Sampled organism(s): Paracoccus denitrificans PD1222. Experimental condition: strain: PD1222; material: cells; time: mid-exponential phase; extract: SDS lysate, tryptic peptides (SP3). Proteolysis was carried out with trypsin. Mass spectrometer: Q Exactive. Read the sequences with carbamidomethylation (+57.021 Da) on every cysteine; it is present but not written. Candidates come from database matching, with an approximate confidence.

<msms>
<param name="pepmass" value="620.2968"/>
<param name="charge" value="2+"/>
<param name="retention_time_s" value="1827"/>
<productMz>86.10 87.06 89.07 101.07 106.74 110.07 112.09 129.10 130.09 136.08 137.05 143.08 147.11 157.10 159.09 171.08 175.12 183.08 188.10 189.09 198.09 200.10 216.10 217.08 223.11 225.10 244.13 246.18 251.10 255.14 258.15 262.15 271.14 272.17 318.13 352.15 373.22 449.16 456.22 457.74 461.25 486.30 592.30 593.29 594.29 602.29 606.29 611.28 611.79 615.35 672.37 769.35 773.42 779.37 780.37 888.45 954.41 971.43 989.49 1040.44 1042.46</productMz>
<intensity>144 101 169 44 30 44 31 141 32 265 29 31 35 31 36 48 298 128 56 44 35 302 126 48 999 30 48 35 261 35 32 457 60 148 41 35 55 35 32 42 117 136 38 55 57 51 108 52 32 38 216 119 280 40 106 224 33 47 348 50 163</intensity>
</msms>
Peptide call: SYTDTGELTPR (99%)
Mods: none; Molecular formula: C52H82N14O21; Monoisotopic mass: 1238.5779 Da; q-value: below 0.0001; Protein's organism: Paracoccus denitrificans; Residues whose order the peaks leave open: S1-Y2
Identified fragments:
175.12,y1
272.17,y2
373.22,y3
486.30,y4
615.35,y5
672.37,y6
773.42,y7
888.45,y8
989.49,y9
251.10,b2
352.15,b3
255.14,y2-NH3
223.11,a2
189.09,internal TD-CO
217.08,internal TD
318.13,internal TDT
86.10,immonium L/I
112.09,immonium R-NH3
136.08,immonium Y